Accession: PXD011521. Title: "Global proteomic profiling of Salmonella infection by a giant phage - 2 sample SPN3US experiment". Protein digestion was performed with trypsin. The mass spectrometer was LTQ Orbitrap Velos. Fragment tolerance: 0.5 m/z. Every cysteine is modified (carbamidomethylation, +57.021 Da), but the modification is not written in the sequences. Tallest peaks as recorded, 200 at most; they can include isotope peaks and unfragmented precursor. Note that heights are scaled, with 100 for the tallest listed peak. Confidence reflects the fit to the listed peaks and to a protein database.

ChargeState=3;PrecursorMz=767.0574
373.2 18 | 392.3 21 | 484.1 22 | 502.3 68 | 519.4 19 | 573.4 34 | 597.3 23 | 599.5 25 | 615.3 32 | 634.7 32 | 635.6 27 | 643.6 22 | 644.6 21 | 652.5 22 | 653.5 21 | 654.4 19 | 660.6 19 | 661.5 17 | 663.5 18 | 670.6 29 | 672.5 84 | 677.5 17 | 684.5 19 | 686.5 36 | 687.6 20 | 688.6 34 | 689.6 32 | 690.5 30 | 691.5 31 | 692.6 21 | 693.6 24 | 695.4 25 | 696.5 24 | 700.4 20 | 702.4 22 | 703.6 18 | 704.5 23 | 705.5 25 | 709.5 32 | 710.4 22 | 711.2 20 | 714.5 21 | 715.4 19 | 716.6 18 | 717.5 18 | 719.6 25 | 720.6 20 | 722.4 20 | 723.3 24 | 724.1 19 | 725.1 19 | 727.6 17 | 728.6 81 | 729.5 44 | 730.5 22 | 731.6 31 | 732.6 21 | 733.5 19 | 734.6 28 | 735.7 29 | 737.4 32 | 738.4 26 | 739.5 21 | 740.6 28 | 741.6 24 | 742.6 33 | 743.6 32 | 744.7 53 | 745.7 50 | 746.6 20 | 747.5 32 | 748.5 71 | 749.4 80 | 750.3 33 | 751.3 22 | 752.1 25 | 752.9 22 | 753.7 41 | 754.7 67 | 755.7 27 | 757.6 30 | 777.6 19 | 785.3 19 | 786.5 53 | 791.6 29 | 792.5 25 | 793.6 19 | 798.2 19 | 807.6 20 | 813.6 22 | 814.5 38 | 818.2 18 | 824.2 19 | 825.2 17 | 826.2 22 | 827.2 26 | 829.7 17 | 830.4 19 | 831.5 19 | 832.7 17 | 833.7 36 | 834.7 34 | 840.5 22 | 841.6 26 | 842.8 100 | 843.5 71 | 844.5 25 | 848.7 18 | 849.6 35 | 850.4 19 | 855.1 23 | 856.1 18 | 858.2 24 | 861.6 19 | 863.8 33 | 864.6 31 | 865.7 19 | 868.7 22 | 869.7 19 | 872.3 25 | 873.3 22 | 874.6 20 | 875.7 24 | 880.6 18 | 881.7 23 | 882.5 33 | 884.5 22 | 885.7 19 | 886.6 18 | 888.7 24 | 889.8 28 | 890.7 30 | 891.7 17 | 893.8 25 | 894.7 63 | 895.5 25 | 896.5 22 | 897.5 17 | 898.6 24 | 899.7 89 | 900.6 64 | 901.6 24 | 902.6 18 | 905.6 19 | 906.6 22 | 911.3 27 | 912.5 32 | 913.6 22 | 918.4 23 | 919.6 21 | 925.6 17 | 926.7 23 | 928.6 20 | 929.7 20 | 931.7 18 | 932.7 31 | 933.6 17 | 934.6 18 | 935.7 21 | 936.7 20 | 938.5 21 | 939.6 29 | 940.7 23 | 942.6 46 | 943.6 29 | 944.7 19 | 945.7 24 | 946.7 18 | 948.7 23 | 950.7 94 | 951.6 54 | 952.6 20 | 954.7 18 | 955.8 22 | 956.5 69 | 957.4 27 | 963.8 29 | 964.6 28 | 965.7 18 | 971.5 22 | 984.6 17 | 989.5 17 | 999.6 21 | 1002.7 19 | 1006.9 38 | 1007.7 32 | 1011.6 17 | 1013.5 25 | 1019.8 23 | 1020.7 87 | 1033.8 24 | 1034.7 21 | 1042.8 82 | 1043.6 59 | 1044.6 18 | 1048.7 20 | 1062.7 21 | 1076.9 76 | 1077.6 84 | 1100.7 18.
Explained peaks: 373.2 = y3 +ILK | 573.4 = y5 +AE | 686.5 = y6 +L | 814.5 = y7 +Q | 942.6 = y8 +Q | 1100.7 = y10 +SA | 672.5 = y13^2 +GDA | 786.5 = y15^2 +DI | 615.3 = b5 | 728.6 = b6 +L | 956.5 = b8 +DI | 1020.7 = b19^2 | 502.3 = y4 or b4 | 899.7 = y17^2 or b17^2 | 1013.5 = b9 or y9 | 687.6 = y6 isotope | 729.5 = b6 isotope | 943.6 = y8 isotope | 957.4 = b8 isotope
Likeliest peptide: EDEQILDIGDASAQQLAEILK, 99%
Modifications: none; Precursor mass error: -3.8 ppm; Cleavages seen: 10 of 20; Measured neutral mass: 2298.150 Da; Stretches of unproven order: E1-I5, D7-I8, G9-A11, S12-A13, A17-E18, L20-K21